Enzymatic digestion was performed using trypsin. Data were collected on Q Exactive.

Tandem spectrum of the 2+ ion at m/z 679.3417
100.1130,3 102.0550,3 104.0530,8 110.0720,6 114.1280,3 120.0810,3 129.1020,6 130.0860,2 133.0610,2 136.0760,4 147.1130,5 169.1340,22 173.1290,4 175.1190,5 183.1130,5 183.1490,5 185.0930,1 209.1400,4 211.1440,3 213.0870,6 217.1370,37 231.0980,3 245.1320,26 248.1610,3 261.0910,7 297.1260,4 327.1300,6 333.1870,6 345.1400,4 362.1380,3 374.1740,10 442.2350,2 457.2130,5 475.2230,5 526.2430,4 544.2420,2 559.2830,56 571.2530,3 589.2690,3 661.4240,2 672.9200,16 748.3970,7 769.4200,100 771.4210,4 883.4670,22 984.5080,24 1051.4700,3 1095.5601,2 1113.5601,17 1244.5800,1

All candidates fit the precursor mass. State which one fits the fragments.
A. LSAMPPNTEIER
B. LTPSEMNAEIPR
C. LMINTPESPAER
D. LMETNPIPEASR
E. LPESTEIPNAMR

Final answer: D, LMETNPIPEASR.

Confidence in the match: near certain, 99%
Fragment ions: {"175.1190": "y1", "333.1870": "y3", "559.2830": "y5", "769.4200": "y7", "883.4670": "y8", "442.2350": "y8 2+", "984.5080": "y9", "1113.5601": "y10", "1244.5800": "y11", "245.1320": "b2", "374.1740": "b3", "475.2230": "b4", "589.2690": "b5", "457.2130": "b4-H2O", "571.2530": "b5-H2O", "217.1370": "a2", "183.1490": "int(PI-CO)", "211.1440": "int(PI)", "213.0870": "int(ET-H2O)", "231.0980": "int(ET)", "261.0910": "int(ME)", "327.1300": "int(ETN-H2O)", "345.1400": "int(ETN)", "362.1380": "int(MET)", "102.0550": "imm. E", "104.0530": "imm. M"}